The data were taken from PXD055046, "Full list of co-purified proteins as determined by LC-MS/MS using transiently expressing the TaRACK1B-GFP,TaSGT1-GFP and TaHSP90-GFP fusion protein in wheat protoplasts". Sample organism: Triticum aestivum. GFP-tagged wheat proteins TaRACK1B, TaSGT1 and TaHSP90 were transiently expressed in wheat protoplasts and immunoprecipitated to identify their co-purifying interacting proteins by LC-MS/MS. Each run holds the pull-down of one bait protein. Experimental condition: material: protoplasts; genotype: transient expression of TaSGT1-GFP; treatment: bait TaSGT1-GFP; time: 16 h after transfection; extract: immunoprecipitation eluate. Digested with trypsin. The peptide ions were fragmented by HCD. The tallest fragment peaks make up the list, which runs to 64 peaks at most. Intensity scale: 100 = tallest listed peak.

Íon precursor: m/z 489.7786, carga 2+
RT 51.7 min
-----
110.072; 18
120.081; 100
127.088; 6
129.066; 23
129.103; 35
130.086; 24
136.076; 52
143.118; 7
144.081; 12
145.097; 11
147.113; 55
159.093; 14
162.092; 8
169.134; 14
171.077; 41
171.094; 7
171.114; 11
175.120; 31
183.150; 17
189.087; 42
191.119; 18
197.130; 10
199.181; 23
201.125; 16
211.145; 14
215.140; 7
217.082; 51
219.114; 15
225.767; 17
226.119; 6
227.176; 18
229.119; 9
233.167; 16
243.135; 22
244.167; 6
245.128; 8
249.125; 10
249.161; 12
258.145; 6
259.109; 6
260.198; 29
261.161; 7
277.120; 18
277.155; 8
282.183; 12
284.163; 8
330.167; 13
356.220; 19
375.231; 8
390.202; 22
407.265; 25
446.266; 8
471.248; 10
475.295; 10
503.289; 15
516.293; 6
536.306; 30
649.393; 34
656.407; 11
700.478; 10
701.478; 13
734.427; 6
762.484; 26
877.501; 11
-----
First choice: TDLIEFIK, probability 0.99
Molecular formula: C46H75N9O14
Calculated monoisotopic mass: 977.5433 Da
Mass error: -0.7 ppm
Intensity explained: 46%
Bond coverage: 7 of 7
Measured neutral mass: 977.543 Da
Stretches of unproven order: none
Peak assignments: 120.08 [immonium F] | 129.10 [y1-H2O] | 130.09 [y1-NH3] | 147.11 [y1] | 189.09 [a2] | 217.08 [b2] | 260.20 [y2] | 330.17 [b3] | 356.22 [internal-LIE] | 390.20 [internal-IEF] | 407.27 [y3] | 471.25 [internal-DLIE] | 503.29 [internal-LIEF] | 536.31 [y4] | 649.39 [y5] | 762.48 [y6] | 877.50 [y7]